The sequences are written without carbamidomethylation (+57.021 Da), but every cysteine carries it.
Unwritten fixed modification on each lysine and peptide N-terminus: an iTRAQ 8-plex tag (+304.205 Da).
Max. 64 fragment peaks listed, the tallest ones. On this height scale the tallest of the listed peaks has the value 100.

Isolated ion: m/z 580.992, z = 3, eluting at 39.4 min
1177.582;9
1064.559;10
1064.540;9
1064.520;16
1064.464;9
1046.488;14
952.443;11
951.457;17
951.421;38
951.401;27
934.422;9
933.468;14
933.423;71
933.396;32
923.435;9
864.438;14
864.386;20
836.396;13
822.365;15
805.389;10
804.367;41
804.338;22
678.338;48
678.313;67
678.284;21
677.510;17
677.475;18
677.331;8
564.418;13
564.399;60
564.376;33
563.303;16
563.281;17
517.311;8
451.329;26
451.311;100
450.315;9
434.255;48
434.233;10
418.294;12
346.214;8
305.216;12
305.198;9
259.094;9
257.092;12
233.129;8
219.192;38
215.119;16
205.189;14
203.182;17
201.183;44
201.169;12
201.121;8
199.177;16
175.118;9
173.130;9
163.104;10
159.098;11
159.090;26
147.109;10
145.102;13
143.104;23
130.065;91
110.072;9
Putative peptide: EEDWSLLLK
Chance of being right: 99%
Other possibilities: nothing close
Modifications: only the fixed ones | Matched intensity: 38% | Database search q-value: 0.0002 | Precursor neutral mass: 1739.954 Da | Order not shown by the fragments: none
Interpreted peaks: y1 = 451.311, y2 = 564.399, y3 = 677.475, b1 = 434.255, b2 = 563.303, b3 = 678.313, b4 = 864.386, b5 = 951.421, b6 = 1064.520, b7 = 1177.582, b5-18 = 933.423, b6-18 = 1046.488, a4 = 836.396, a5 = 923.435, imm. W = 159.090, b5-18 isotope = 934.422

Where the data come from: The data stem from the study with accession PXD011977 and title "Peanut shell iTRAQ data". The sample is from Arachis hypogaea. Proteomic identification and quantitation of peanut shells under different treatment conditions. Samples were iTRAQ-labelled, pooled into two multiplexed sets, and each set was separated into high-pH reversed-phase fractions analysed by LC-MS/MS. Proteolysis was carried out with trypsin. Note that the instrument was TripleTOF 5600.